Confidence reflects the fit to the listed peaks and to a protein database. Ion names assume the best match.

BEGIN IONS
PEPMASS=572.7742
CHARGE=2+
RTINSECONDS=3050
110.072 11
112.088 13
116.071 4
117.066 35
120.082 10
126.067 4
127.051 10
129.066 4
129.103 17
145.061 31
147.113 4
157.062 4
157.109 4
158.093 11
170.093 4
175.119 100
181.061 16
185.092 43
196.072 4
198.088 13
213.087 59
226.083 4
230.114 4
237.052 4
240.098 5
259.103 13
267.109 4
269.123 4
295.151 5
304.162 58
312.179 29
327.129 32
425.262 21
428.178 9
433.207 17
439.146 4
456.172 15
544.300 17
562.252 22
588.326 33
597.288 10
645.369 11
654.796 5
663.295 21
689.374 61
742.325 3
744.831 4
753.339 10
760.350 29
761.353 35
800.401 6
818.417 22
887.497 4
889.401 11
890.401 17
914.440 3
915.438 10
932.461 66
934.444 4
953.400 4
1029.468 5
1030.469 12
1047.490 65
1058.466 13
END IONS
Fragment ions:
175.119  y_1
312.179  y_2
425.262  y_3
588.326  y_4
689.374  y_5
818.417  y_6
932.461  y_7
1047.490  y_8
213.087  b_2
327.129  b_3
456.172  b_4
157.109  y_1-H2O
158.093  y_1-NH3
295.151  y_2-NH3
800.401  y_6-H2O
915.438  y_7-NH3
1029.468  y_8-H2O
1030.469  y_8-NH3
439.146  b_4-NH3
953.400  b_8-NH3
185.092  a_2
428.178  a_4
110.072  Imm-H
112.088  Imm-R-NH3
Best hit: PDNETYLHR (very high, 99%)
PTMs: none; Molecular formula: C49H73N15O17; Mass error: +2.6 ppm; Cleavages seen: 8 of 8

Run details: Sample organism: Homo sapiens. Recorded for this sample: strain: HEK293T; material: cells; method: Q Exactive, data-dependent MS/MS. Which fragmentation method? HCD.